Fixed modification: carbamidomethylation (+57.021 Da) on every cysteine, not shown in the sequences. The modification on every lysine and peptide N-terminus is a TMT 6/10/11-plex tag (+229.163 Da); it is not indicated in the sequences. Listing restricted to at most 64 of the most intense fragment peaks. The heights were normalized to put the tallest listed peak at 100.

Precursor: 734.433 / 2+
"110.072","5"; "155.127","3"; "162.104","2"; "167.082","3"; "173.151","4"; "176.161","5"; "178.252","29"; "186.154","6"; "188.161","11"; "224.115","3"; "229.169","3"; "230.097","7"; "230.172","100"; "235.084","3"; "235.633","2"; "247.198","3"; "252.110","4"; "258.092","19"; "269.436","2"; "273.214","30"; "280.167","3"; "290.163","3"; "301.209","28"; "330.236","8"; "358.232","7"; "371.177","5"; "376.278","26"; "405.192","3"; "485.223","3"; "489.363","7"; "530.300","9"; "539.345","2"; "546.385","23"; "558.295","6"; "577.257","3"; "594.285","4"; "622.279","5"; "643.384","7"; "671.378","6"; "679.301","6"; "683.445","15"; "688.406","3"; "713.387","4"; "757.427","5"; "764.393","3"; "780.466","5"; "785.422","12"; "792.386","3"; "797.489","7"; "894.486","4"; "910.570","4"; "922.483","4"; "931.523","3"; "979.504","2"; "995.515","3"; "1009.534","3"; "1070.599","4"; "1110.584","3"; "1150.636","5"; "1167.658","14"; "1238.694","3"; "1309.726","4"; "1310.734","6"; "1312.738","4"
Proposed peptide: APCINHGLK (confident, 99%)
Monoisotopic mass: 1466.8433 Da
From protein: Pyruvate:ferredoxin oxidoreductase (Dhaf_0054, B8FY18)
Location: 1073-1081
Species: Desulfitobacterium hafniense
Neutral mass: 1466.851 Da
Termini: one end was not made by the enzyme
Residues the ladder does not order: none
Peak annotations:
"110.072","5" H immonium; "155.127","3" unknown; "162.104","2" unknown; "167.082","3" unknown; "173.151","4" unknown; "176.161","5" unknown; "178.252","29" unknown; "186.154","6" unknown; "188.161","11" unknown; "224.115","3" int NH-28; "229.169","3" unknown; "230.097","7" int PC-28; "230.172","100" intact tag; "235.084","3" unknown; "235.633","2" unknown; "247.198","3" unknown; "252.110","4" int NH; "258.092","19" int PC; "269.436","2" unknown; "273.214","30" a(1); "280.167","3" unknown; "290.163","3" unknown; "301.209","28" b(1); "330.236","8" unknown; "358.232","7" unknown; "371.177","5" int PCI; "376.278","26" y(1); "405.192","3" unknown; "485.223","3" int PCIN; "489.363","7" y(2); "530.300","9" a(3); "539.345","2" unknown; "546.385","23" y(3); "558.295","6" b(3); "577.257","3" unknown; "594.285","4" unknown; "622.279","5" int PCINH; "643.384","7" a(4); "671.378","6" b(4); "679.301","6" int PCINHG; "683.445","15" y(4); "688.406","3" unknown; "713.387","4" unknown; "757.427","5" a(5); "764.393","3" unknown; "780.466","5" y(5)-17; "785.422","12" b(5); "792.386","3" unknown; "797.489","7" y(5); "894.486","4" a(6); "910.570","4" y(6); "922.483","4" b(6); "931.523","3" unknown; "979.504","2" b(7); "995.515","3" unknown; "1009.534","3" unknown; "1070.599","4" y(7); "1110.584","3" unknown; "1150.636","5" y(8)-17; "1167.658","14" y(8); "1238.694","3" unknown; "1309.726","4" unknown; "1310.734","6" unknown; "1312.738","4" unknown

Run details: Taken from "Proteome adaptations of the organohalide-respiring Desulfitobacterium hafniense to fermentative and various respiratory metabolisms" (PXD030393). The sample originates from Desulfitobacterium hafniense DCB-2. Sample details: strain: DCB-2; material: cells; extract: OFF-Gel peptide fraction; fraction: 12. The enzyme used for digestion was trypsin. Precursors were fragmented using HCD; instrument: Orbitrap Fusion Lumos.